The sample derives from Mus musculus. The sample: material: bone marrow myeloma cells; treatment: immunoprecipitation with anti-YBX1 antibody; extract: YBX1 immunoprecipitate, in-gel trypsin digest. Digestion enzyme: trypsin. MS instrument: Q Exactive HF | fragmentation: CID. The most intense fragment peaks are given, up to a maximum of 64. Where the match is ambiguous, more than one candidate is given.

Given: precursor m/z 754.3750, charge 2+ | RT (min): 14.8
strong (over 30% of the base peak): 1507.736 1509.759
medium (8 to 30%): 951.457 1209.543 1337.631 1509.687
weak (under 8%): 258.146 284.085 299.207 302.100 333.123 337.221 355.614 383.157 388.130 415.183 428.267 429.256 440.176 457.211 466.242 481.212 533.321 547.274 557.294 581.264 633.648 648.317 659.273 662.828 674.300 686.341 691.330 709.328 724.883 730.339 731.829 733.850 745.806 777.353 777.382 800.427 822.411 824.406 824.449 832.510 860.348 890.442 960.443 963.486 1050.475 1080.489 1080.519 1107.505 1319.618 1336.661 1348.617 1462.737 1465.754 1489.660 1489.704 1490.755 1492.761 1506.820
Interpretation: (cam)-LKEEELQDYQR (confidence 0.85)
Modified residues: carbamidomethylation on the N-terminus
Calculated mass: 1506.7314 Da
Bonds covered: 8 of 10
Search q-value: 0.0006
Source protein: Cingulin-like protein 1 (Cgnl1, Q6AW69)
Taxon: Mus musculus
Measured neutral mass: 1506.735 Da
Order not fixed by the main ion series: Y9-R11
Explained peaks: 299.207 b2; 466.242 y3; 557.294 b4; 581.264 y4; 686.341 b5; 709.328 y5; 822.411 y6; 951.457 y7; 1080.489 y8; 1209.543 y9; 1319.618 y10-H2O; 1337.631 y10; 1507.736 precursor